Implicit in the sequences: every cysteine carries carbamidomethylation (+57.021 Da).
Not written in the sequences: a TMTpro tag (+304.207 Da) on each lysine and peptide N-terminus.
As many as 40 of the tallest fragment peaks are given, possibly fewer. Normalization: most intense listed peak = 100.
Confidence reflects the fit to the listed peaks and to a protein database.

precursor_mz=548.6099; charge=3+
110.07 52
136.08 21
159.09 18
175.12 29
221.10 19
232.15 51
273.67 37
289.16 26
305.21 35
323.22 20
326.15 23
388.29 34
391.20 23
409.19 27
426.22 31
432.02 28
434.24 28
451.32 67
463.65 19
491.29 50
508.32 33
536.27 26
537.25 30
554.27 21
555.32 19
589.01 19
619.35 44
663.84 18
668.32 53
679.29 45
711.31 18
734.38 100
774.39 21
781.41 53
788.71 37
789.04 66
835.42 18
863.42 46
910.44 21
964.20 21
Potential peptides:
1. WQDELNQHNR [0.99]
Mods: only the fixed ones
Formula: C64[13C]7H107N21[15N]2O22
Theoretical neutral mass: 1642.8137 Da
Intensity explained: 54%
Backbone bonds with an ion: 9 of 9
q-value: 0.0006
Protein match: Cytosolic endo-beta-N-acetylglucosaminidase (ENGASE, Q8NFI3)
Neutral mass: 1642.808 Da
Order taken from the database: none
Peak annotations: 175.12 is y1 | 289.16 is y2 | 426.22 is y3 | 554.27 is y4 | 668.32 is y5 | 781.41 is y6 | 391.20 is y6^2+ | 910.44 is y7 | 491.29 is b1 | 619.35 is b2 | 734.38 is b3 | 863.42 is b4 | 409.19 is y3-NH3 | 536.27 is y4-H2O | 537.25 is y4-NH3 | 326.15 is y5-NH3^2+ | 835.42 is a4 | 110.07 is Imm-H | 159.09 is Imm-W | 305.21 is tag ion

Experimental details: The sample analysed here came from Homo sapiens. Sample conditions: run type: fraction series; material: spinal cord tissue; extract: high-pH reversed-phase peptide fraction; fraction: 55. The sample was digested using trypsin. The instrument in this experiment was Orbitrap Astral; ions were fragmented by HCD.